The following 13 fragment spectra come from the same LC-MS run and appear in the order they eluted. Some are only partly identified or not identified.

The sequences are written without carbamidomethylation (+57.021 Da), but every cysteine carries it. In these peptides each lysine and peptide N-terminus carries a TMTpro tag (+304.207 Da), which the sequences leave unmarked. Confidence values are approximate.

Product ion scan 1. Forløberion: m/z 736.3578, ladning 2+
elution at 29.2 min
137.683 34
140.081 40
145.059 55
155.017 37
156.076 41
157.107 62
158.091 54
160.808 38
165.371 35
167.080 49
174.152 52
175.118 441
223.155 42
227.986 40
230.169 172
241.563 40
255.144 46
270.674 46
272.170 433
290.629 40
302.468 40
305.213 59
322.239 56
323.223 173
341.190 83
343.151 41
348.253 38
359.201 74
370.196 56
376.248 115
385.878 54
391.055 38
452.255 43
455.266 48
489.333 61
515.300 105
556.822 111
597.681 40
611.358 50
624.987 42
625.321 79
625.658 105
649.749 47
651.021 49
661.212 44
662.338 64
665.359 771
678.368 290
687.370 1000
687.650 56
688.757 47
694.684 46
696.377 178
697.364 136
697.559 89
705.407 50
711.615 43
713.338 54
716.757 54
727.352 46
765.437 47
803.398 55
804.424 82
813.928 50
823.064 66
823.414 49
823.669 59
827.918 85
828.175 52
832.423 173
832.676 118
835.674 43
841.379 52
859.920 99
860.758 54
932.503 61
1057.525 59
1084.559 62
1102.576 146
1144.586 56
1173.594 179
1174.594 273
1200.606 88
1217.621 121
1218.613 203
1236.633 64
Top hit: AIGNNSATS(+79.97)PR (85%); alternatively AIGNNSAT(+79.97)SPR (5%)
Interpreted peaks for the first candidate:
m/z 175.118: y1+
m/z 272.170: y2+
m/z 376.248: b1+
m/z 489.333: b2+
m/z 932.503: b7+
m/z 157.107: y1-H2O+
m/z 158.091: y1-NH3+
m/z 255.144: y2-NH3+
m/z 341.190: y3-H3PO4+
m/z 1102.576: b9-H3PO4+
m/z 348.253: a1+
m/z 687.370: precursor-H3PO4++
m/z 727.352: precursor-H2O++
m/z 305.213: cleaved tag

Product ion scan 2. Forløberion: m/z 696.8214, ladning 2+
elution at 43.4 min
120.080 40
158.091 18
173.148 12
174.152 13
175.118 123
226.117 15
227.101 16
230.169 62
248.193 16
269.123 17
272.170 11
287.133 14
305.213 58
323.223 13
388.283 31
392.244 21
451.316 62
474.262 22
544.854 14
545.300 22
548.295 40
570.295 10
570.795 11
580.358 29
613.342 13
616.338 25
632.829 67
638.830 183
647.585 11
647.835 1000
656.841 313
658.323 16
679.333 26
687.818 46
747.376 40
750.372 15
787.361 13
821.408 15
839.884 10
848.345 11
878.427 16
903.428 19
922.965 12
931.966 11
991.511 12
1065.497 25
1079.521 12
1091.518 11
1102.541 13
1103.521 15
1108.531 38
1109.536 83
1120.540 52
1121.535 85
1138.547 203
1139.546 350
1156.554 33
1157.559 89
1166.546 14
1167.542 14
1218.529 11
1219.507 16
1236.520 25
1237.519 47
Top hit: SSS(+79.97)MAAGLER (70%); alternatively SS(+79.97)SMAAGLER (30%)
Interpreted peaks for the first candidate:
m/z 175.118: y1+
m/z 474.262: y4+
m/z 545.300: y5+
m/z 616.338: y6+
m/z 747.376: y7+
m/z 392.244: b1+
m/z 848.345: b5+
m/z 1218.529: b9+
m/z 158.091: y1-NH3+
m/z 287.133: y2-NH3+
m/z 903.428: y9-H3PO4+
m/z 548.295: b3-H3PO4+
m/z 679.333: b4-H3PO4+
m/z 750.372: b5-H3PO4+
m/z 821.408: b6-H3PO4+
m/z 878.427: b7-H3PO4+
m/z 991.511: b8-H3PO4+
m/z 647.835: precursor-H3PO4++
m/z 687.818: precursor-H2O++
m/z 305.213: cleaved tag

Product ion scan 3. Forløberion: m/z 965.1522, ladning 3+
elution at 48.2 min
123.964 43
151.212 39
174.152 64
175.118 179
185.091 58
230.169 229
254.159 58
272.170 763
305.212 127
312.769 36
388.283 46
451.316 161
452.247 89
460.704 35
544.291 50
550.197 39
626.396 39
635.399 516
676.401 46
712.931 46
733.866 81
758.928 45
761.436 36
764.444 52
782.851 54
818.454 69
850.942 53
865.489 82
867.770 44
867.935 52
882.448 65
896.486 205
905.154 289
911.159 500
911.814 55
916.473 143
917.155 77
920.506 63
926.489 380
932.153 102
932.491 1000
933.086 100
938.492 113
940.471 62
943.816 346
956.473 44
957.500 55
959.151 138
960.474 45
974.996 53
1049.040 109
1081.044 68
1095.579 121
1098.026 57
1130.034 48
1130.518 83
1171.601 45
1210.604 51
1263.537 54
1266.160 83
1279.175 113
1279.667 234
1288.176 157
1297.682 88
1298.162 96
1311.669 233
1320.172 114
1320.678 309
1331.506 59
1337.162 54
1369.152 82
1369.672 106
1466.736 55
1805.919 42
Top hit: M(+15.99)TSLETKTS(+79.97)DTETEPSK (85%); alternatively M(+15.99)TSLET(+79.97)KTSDTETEPSK (5%)
Interpreted peaks for the first candidate:
m/z 451.316: y1+
m/z 635.399: y3+
m/z 764.444: y4+
m/z 865.489: y5+
m/z 1095.579: y7+
m/z 1210.604: y8+
m/z 452.247: b1+
m/z 882.448: b5+
m/z 758.928: b8++
m/z 1130.034: b14++
m/z 957.500: y12-H3PO4++
m/z 818.454: b5-CH4SO+
m/z 850.942: b10-H3PO4++
m/z 1081.044: b14-H3PO4++
m/z 932.491: precursor-H3PO4+++
m/z 943.816: precursor-CH4SO+++
m/z 959.151: precursor-H2O+++
m/z 305.212: cleaved tag

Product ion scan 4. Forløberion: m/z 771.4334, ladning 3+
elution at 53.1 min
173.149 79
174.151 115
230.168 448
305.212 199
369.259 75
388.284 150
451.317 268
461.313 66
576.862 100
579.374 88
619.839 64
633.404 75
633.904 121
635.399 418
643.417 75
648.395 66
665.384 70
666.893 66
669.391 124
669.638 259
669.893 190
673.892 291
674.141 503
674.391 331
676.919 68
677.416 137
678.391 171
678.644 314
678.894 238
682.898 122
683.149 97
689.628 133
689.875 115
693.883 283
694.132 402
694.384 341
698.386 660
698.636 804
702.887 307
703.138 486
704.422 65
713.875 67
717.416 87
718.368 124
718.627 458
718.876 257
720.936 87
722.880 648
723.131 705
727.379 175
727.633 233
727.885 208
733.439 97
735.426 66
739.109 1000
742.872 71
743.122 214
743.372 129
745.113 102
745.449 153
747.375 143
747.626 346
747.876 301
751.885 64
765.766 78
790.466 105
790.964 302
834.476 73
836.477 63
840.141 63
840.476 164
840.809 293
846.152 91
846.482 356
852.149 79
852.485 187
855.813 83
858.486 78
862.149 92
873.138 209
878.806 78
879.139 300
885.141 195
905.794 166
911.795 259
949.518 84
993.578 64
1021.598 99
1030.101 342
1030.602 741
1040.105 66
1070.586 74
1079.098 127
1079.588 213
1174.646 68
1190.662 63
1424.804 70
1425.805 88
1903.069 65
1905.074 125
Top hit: KIQSSLSSAS(+79.97)PSK (80%); alternatively KIQSSLSS(+79.97)ASPSK (10%)
Interpreted peaks for the first candidate:
m/z 451.317: y1+
m/z 635.399: y3+
m/z 369.259: b1++
m/z 576.862: b5++
m/z 633.404: b6++
m/z 676.919: b7++
m/z 704.422: y4-H3PO4+
m/z 949.518: y7-H3PO4+
m/z 790.466: b10-H3PO4++
m/z 765.766: precursor-NH3+++
m/z 305.212: cleaved tag

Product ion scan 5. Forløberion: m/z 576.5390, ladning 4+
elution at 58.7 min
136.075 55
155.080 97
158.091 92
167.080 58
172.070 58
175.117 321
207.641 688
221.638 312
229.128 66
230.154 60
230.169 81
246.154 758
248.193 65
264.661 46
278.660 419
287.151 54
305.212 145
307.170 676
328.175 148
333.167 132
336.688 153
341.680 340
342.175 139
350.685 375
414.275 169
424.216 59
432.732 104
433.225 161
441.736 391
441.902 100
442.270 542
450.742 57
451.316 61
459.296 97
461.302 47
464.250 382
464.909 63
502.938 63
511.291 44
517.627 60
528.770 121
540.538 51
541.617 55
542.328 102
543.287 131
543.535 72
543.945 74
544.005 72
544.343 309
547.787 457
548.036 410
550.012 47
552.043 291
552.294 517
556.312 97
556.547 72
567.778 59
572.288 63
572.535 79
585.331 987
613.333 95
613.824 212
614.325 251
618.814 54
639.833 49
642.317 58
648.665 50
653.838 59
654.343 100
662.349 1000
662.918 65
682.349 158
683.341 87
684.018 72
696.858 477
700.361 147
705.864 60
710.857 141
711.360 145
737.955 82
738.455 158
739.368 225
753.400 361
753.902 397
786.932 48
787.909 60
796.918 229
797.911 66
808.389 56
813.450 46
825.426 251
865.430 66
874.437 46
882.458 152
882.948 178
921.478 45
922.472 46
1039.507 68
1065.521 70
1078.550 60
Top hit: HNGS(+79.97)LSPGLEARDPLEAR (55%); alternatively HNGSLS(+79.97)PGLEARDPLEAR (40%)
Interpreted peaks for the first candidate:
m/z 175.117: y1+
m/z 246.154: y2+
m/z 585.331: y5+
m/z 700.361: y6+
m/z 350.685: y6++
m/z 464.250: y8++
m/z 528.770: y9++
m/z 613.824: y11++
m/z 662.349: y12++
m/z 441.902: y12+++
m/z 705.864: y13++
m/z 442.270: b1+
m/z 221.638: b1++
m/z 556.312: b2+
m/z 278.660: b2++
m/z 613.333: b3+
m/z 307.170: b3++
m/z 158.091: y1-NH3+
m/z 229.128: y2-NH3+
m/z 1039.507: y9-NH3+
m/z 653.838: y12-NH3++
m/z 696.858: y13-H2O++
m/z 796.918: y15-H3PO4++
m/z 825.426: y16-H3PO4++
m/z 682.349: b4-H3PO4+
m/z 341.680: b4-H3PO4++
m/z 441.736: b6-H3PO4++
m/z 639.833: b10-H3PO4++
m/z 753.400: b12-H3PO4++
m/z 414.275: a1+
m/z 552.043: precursor-H3PO4++++
m/z 155.080: int(PG)
m/z 172.070: int(NG)
m/z 305.212: cleaved tag
m/z 552.294: precursor-H3PO4++++ isotope
m/z 614.325: y11++ isotope
m/z 753.902: b12-H3PO4++ isotope

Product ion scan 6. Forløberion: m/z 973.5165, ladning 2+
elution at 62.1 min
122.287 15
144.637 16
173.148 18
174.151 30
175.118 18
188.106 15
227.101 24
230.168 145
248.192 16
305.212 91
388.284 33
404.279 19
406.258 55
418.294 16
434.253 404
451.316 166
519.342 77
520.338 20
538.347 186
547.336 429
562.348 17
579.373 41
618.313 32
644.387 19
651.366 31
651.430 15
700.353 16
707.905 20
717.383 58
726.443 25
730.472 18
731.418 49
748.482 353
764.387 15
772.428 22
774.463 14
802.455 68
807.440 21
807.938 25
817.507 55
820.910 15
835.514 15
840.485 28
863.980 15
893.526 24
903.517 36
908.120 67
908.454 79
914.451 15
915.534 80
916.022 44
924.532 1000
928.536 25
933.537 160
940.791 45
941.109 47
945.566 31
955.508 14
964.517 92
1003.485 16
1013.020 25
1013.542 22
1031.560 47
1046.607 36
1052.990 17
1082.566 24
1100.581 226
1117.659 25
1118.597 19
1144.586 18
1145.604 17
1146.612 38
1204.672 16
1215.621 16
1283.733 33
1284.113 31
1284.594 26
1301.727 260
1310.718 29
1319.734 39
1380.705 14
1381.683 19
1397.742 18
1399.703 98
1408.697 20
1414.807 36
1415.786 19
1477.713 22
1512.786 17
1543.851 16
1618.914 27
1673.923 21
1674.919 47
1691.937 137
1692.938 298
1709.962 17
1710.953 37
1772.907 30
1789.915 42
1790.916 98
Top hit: EIPSATQS(+79.97)PISK (99%)
Interpreted peaks:
m/z 451.316: y1+
m/z 538.347: y2+
m/z 651.430: y3+
m/z 748.482: y4+
m/z 1144.586: y7+
m/z 1215.621: y8+
m/z 1399.703: y10+
m/z 700.353: y10++
m/z 1512.786: y11+
m/z 434.253: b1+
m/z 547.336: b2+
m/z 644.387: b3+
m/z 731.418: b4+
m/z 802.455: b5+
m/z 1031.560: b7+
m/z 1408.697: b10+
m/z 520.338: y2-H2O+
m/z 730.472: y4-H2O+
m/z 817.507: y5-H3PO4+
m/z 945.566: y6-H3PO4+
m/z 1046.607: y7-H3PO4+
m/z 1204.672: y9-H3PO4+
m/z 1301.727: y10-H3PO4+
m/z 1381.683: y10-H2O+
m/z 651.366: y10-H3PO4++
m/z 1414.807: y11-H3PO4+
m/z 707.905: y11-H3PO4++
m/z 1013.542: b7-H2O+
m/z 1100.581: b8-H3PO4+
m/z 1310.718: b10-H3PO4+
m/z 1397.742: b11-H3PO4+
m/z 1477.713: b11-H2O+
m/z 406.258: a1+
m/z 519.342: a2+
m/z 774.463: a5+
m/z 1380.705: a10+
m/z 924.532: precursor-H3PO4++
m/z 964.517: precursor-H2O++
m/z 305.212: cleaved tag

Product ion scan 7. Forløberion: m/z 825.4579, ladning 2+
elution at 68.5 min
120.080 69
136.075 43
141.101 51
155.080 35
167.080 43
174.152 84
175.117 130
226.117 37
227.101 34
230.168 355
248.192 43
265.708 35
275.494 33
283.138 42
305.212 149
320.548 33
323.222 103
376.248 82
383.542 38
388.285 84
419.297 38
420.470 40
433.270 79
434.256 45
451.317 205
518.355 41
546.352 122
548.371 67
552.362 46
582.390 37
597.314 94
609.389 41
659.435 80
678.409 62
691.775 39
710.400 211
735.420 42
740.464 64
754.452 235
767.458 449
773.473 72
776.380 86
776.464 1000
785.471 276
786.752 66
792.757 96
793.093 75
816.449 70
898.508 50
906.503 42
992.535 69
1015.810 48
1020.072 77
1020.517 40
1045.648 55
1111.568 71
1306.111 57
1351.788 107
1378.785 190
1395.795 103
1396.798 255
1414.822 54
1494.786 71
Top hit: AGLLNTS(+79.97)GTK (98%)
Interpreted peaks:
m/z 451.317: y1+
m/z 552.362: y2+
m/z 609.389: y3+
m/z 776.380: y4+
m/z 376.248: b1+
m/z 433.270: b2+
m/z 546.352: b3+
m/z 659.435: b4+
m/z 773.473: b5+
m/z 678.409: y4-H3PO4+
m/z 518.355: a3+
m/z 776.464: precursor-H3PO4++
m/z 816.449: precursor-H2O++
m/z 305.212: cleaved tag

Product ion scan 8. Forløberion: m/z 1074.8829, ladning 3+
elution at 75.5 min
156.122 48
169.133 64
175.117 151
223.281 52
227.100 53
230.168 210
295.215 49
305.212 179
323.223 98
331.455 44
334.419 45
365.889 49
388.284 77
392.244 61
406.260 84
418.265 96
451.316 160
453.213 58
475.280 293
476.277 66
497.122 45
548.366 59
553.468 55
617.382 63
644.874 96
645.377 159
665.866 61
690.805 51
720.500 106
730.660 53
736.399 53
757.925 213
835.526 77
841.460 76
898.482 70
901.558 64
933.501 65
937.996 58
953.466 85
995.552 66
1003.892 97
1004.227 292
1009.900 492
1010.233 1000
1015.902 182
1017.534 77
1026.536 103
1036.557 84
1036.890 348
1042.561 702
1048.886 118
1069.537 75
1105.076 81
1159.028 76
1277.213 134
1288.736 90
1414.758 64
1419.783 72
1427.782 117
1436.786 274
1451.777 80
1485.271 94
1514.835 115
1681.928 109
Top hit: TS(+79.97)PLKDNPS(+79.97)PEPQLDDIKR (90%)
Interpreted peaks:
m/z 175.117: y1+
m/z 720.500: y3+
m/z 835.526: y4+
m/z 418.265: y4++
m/z 1288.736: y8+
m/z 644.874: y8++
m/z 1514.835: y10+
m/z 757.925: y10++
m/z 406.260: b1+
m/z 665.866: b6++
m/z 475.280: b2-H3PO4+
m/z 305.212: cleaved tag

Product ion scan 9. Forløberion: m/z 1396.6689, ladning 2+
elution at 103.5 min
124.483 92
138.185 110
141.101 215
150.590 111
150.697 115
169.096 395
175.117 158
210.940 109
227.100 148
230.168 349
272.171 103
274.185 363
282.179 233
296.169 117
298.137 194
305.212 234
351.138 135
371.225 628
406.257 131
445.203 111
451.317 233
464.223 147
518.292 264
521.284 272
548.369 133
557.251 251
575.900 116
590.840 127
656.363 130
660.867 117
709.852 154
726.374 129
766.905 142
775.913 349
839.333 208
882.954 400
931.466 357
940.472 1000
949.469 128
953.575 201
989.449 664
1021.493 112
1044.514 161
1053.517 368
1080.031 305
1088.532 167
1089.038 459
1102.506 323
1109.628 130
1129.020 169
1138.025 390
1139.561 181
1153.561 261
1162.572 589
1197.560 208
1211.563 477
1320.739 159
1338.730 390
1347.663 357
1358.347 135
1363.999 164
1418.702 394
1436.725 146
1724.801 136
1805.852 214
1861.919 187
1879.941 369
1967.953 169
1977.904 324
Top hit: TDKSS(+79.97)ASAPDVDDPEAFPALA (70%); alternatively TDKS(+79.97)SASAPDVDDPEAFPALA (30%)
Interpreted peaks for the first candidate:
m/z 371.225: y4+
m/z 518.292: y5+
m/z 406.257: b1+
m/z 521.284: b2+
m/z 953.575: b3+
m/z 1436.725: b8+
m/z 1977.904: b13+
m/z 989.449: b13++
m/z 1102.506: b15++
m/z 1138.025: b16++
m/z 1211.563: b17++
m/z 1109.628: b5-H3PO4+
m/z 1347.663: b7-H2O+
m/z 1338.730: b8-H3PO4+
m/z 1418.702: b8-H2O+
m/z 775.913: b10-H3PO4++
m/z 882.954: b12-H3PO4++
m/z 1879.941: b13-H3PO4+
m/z 940.472: b13-H3PO4++
m/z 1053.517: b15-H3PO4++
m/z 1089.038: b16-H3PO4++
m/z 1129.020: b16-H2O++
m/z 1162.572: b17-H3PO4++
m/z 141.101: int(AP-CO)
m/z 169.096: int(AP)
m/z 227.100: int(PE)
m/z 282.179: int(PAL)
m/z 298.137: int(PEA)
m/z 445.203: int(PEAF)
m/z 305.212: cleaved tag

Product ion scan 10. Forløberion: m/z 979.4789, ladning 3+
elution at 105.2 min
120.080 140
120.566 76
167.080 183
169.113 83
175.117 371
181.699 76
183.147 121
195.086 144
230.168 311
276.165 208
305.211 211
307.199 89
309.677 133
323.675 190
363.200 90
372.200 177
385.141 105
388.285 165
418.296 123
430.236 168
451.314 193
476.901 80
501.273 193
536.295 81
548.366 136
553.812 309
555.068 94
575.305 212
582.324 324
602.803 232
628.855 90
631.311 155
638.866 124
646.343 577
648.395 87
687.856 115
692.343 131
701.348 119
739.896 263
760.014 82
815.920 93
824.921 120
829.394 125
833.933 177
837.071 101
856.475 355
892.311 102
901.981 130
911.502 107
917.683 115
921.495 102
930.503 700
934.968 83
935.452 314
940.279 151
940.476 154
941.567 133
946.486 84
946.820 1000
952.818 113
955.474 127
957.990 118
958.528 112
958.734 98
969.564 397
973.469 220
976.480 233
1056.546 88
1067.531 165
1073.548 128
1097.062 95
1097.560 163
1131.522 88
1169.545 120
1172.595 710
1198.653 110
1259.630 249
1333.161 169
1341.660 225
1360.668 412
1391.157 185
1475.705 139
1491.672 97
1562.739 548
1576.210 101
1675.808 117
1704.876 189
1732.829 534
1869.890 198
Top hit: S(+79.97)NSAPLIHGLSDTSPVFQAEAPSAR (85%); alternatively SNS(+79.97)APLIHGLSDTSPVFQAEAPSAR (10%)
Interpreted peaks for the first candidate:
m/z 175.117: y1+
m/z 430.236: y4+
m/z 501.273: y5+
m/z 701.348: y7+
m/z 829.394: y8+
m/z 976.480: y9+
m/z 1172.595: y11+
m/z 1259.630: y12+
m/z 1360.668: y13+
m/z 1475.705: y14+
m/z 1562.739: y15+
m/z 1675.808: y16+
m/z 1732.829: y17+
m/z 1869.890: y18+
m/z 935.452: y18++
m/z 1097.062: y21++
m/z 1067.531: b7+
m/z 602.803: b8++
m/z 631.311: b9++
m/z 687.856: b10++
m/z 575.305: b3-H3PO4+
m/z 646.343: b4-H3PO4+
m/z 856.475: b6-H3PO4+
m/z 969.564: b7-H3PO4+
m/z 553.812: b8-H3PO4++
m/z 582.324: b9-H3PO4++
m/z 638.866: b10-H3PO4++
m/z 739.896: b12-H3PO4++
m/z 833.933: b14-H3PO4++
m/z 946.820: precursor-H3PO4+++
m/z 973.469: precursor-H2O+++
m/z 195.086: int(HG)
m/z 120.080: imm. F
m/z 305.211: cleaved tag
m/z 1097.560: y21++ isotope

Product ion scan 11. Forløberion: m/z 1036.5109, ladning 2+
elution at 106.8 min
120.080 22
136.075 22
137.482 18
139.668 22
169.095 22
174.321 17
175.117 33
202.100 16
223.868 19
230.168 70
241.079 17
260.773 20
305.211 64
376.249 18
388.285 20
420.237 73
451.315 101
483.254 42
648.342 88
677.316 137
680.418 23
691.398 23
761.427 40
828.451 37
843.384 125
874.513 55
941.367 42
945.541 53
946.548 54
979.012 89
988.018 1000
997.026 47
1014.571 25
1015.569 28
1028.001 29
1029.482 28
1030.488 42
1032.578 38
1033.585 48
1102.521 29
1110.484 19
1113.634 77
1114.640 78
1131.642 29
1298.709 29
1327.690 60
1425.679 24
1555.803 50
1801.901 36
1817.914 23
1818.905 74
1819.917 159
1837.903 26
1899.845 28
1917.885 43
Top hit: DLDLLASVPS(+79.97)PSSSGSR (95%)
Interpreted peaks:
m/z 175.117: y1+
m/z 677.316: y7+
m/z 941.367: y9+
m/z 420.237: b1+
m/z 648.342: b3+
m/z 761.427: b4+
m/z 874.513: b5+
m/z 945.541: b6+
m/z 1032.578: b7+
m/z 1131.642: b8+
m/z 843.384: y9-H3PO4+
m/z 1029.482: y11-H3PO4+
m/z 1014.571: b7-H2O+
m/z 1113.634: b8-H2O+
m/z 1028.001: precursor-NH3++
m/z 305.211: cleaved tag
m/z 946.548: b6+ isotope
m/z 1015.569: b7-H2O+ isotope
m/z 1033.585: b7+ isotope
m/z 1114.640: b8-H2O+ isotope

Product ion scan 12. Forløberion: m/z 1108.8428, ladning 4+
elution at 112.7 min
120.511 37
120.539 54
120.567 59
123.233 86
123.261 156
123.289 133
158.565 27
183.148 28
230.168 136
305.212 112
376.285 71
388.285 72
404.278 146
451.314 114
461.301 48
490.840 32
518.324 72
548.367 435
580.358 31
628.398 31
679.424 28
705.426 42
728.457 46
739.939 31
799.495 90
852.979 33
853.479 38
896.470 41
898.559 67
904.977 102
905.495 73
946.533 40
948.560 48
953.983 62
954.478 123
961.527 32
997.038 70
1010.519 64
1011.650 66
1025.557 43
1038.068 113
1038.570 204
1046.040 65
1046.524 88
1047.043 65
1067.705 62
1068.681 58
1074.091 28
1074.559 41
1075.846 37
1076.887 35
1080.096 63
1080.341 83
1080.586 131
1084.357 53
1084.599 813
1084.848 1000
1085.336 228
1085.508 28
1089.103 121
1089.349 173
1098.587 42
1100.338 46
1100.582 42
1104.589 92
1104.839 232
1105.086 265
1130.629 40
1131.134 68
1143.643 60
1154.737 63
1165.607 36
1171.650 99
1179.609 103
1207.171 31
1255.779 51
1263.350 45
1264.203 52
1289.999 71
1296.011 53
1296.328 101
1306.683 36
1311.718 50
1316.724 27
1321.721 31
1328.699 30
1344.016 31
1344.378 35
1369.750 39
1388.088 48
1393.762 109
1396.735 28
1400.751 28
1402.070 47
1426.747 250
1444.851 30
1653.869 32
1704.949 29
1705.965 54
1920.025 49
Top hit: VGGPLAVLGPSRS(+79.97)SEDLAGPLPSSVSSSSTTSSKPK (35%); alternatively VGGPLAVLGPS(+79.97)RSSEDLAGPLPSSVSSSSTTSSKPK (35%); alternatively VGGPLAVLGPSRSS(+79.97)EDLAGPLPSSVSSSSTTSSKPK (25%)
Interpreted peaks for the first candidate:
m/z 451.314: y1+
m/z 548.367: y2+
m/z 490.840: y3++
m/z 1067.705: y4+
m/z 1154.737: y5+
m/z 1255.779: y6+
m/z 628.398: y6++
m/z 1704.949: y11+
m/z 852.979: y11++
m/z 1038.068: y15++
m/z 1171.650: y18++
m/z 1207.171: y19++
m/z 404.278: b1+
m/z 461.301: b2+
m/z 518.324: b3+
m/z 728.457: b5+
m/z 799.495: b6+
m/z 898.559: b7+
m/z 1011.650: b8+
m/z 1068.681: b9+
m/z 896.470: b15++
m/z 953.983: b16++
m/z 1010.519: b17++
m/z 1046.040: b18++
m/z 1074.559: b19++
m/z 1179.609: b21++
m/z 904.977: b16-H3PO4++
m/z 961.527: b17-H3PO4++
m/z 997.038: b18-H3PO4++
m/z 1025.557: b19-H3PO4++
m/z 1074.091: b20-H3PO4++
m/z 1130.629: b21-H3PO4++
m/z 1306.683: b24-NH3++
m/z 376.285: a1+
m/z 1084.357: precursor-H3PO4++++
m/z 1104.589: precursor-NH3++++
m/z 305.212: cleaved tag
m/z 853.479: y11++ isotope
m/z 954.478: b16++ isotope
m/z 1038.570: y15++ isotope
m/z 1104.839: precursor-NH3++++ isotope
m/z 1105.086: precursor-NH3++++ 2nd isotope
m/z 1131.134: b21-H3PO4++ isotope
m/z 1705.965: y11+ isotope

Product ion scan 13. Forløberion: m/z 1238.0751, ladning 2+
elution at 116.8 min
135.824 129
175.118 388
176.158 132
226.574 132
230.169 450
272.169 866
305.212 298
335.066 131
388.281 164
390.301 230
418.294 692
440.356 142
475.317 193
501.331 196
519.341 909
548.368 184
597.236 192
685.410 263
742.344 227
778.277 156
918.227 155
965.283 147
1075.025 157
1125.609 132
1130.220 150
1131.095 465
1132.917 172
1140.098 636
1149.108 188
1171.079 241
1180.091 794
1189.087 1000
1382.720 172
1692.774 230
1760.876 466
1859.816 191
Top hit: LTPS(+79.97)PDIIVLSDNEASS(+79.97)PR (90%); alternatively LTPS(+79.97)PDIIVLSDNEAS(+79.97)SPR (10%)
Interpreted peaks for the first candidate:
m/z 175.118: y1+
m/z 272.169: y2+
m/z 597.236: y5+
m/z 1692.774: y15+
m/z 418.294: b1+
m/z 519.341: b2+
m/z 742.344: y7-H3PO4+
m/z 1382.720: y13-H3PO4+
m/z 501.331: b2-H2O+
m/z 685.410: b4-H3PO4+
m/z 390.301: a1+
m/z 1189.087: precursor-H3PO4++
m/z 305.212: cleaved tag

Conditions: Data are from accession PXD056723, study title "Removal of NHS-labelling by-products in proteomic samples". Species in the dataset: Homo sapiens and Bos taurus. Enzymatic digestion was performed using trypsin. The measurements used Orbitrap Ascend as the mass spectrometer and HCD for fragmentation.